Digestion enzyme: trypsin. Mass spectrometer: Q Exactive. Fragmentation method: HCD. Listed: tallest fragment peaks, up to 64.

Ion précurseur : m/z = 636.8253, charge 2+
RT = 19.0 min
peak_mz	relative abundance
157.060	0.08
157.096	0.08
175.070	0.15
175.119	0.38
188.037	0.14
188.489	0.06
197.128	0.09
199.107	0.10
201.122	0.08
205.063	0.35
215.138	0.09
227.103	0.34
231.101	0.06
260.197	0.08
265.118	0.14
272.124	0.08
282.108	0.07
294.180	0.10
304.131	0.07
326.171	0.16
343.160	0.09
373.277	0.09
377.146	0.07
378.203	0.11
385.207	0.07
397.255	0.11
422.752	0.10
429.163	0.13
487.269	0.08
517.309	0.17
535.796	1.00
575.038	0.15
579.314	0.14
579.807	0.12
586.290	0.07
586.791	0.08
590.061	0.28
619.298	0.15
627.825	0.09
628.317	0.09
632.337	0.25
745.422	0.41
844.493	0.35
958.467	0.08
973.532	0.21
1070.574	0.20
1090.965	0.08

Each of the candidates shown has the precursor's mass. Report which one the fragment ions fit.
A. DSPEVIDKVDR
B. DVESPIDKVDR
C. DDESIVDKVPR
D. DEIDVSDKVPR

Result: A, DSPEVIDKVDR.

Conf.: very strong
Assigned peaks: a(2) 175.07, y(1) 175.12, internal-PE-CO 199.11, internal-PE 227.10, a(3) 272.12, b(3)-H2O 282.11, internal-PEV 326.17, y(7)++ 422.75, b(4) 429.16, y(8)++ 487.27, y(4) 517.31, y(9)++ 535.80, y(10)++ 579.31, precursor-H2O++ 627.83, precursor-NH3++ 628.32, y(5) 632.34, y(6) 745.42, y(7) 844.49, y(8) 973.53, y(9) 1070.57